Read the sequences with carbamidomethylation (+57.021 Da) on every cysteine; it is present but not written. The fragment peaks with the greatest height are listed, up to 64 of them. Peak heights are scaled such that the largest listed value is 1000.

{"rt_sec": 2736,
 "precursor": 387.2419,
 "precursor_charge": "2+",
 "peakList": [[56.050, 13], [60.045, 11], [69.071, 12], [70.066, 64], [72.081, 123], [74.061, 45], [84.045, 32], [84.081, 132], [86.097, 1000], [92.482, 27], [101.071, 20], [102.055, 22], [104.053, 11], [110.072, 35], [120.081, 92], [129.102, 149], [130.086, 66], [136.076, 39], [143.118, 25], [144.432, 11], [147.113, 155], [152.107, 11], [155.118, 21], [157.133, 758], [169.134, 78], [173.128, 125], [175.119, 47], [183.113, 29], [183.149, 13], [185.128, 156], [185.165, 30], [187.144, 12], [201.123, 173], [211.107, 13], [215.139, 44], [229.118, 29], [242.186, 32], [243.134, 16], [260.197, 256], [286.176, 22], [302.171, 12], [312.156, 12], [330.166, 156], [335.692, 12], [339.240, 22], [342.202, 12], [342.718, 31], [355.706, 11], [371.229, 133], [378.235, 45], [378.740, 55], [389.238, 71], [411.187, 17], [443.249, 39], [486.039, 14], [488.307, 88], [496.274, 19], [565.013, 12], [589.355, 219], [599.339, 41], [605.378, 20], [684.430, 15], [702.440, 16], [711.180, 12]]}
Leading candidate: ALTVELK (99%)
Modified residues: none | Mass error: -0.3 ppm | From protein: SEC24 homolog D, COPII coat complex component (sec24d, A0A8C4I6M0)
Fragment annotation: 72.08 (immonium V) | 74.06 (immonium T) | 84.05 (immonium E-H2O) | 84.08 (immonium K-NH3) | 86.10 (immonium L/I) | 102.06 (immonium E) | 129.10 (y1-H2O) | 130.09 (y1-NH3) | 147.11 (y1) | 157.13 (a2) | 173.13 (internal-TV-CO) | 183.11 (internal-TV-H2O) | 185.13 (b2) | 187.14 (internal-LT-CO) | 201.12 (internal-TV) | 211.11 (internal-VE-H2O) | 215.14 (internal-LT) | 229.12 (internal-VE) | 242.19 (y2-H2O) | 243.13 (internal-EL) | 260.20 (y2) | 286.18 (b3) | 312.16 (internal-TVE-H2O) | 330.17 (internal-TVE) | 342.20 (internal-VEL) | 342.72 (y6-H2O^2+) | 371.23 (y3-H2O) | 378.24 (precursor-H2O^2+) | 389.24 (y3) | 443.25 (internal-LTVE) | 488.31 (y4) | 496.27 (b5-H2O) | 589.36 (y5) | 684.43 (y6-H2O) | 702.44 (y6)

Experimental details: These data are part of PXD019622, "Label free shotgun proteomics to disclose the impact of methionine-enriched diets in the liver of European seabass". organism=Dicentrarchus labrax. Recorded for this sample: material: liver; time: 85 days of feeding. Proteolytic enzyme: trypsin. Instrument used: Q Exactive.